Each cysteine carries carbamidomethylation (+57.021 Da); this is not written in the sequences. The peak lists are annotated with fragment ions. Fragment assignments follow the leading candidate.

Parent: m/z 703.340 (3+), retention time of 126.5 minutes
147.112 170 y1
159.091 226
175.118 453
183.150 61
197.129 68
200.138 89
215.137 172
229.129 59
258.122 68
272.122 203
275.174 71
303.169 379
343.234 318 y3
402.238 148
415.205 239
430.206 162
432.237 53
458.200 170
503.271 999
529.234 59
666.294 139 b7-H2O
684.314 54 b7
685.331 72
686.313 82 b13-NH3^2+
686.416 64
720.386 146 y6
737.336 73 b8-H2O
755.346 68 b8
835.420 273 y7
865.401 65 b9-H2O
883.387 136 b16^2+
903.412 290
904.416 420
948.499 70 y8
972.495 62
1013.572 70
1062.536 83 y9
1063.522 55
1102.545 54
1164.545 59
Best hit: EGAAHAFAQYNLDQ[Deamidated]FTPVK
Confidence: 0.85
Alternative assignments: none close
Modified residues: deamidation on Q14
Explained intensity: 26%
Bonds covered: 8 of 18
Neutral mass: 2106.998 Da
Residues whose order the peaks leave open: E1-F7, Q9-Y10, Q14-T16, P17-V18

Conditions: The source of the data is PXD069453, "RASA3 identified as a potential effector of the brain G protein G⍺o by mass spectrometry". The sample was taken from Mus musculus. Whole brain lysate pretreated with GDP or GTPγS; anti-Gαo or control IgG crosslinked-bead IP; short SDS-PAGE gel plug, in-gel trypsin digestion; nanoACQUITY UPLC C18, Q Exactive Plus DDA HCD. Conditions of this sample: material: whole brain lysate immunoprecipitate; treatment: control IgG IP; extract: gel plug in-gel tryptic digest. The digest was prepared with trypsin. Data were collected on Q Exactive Plus.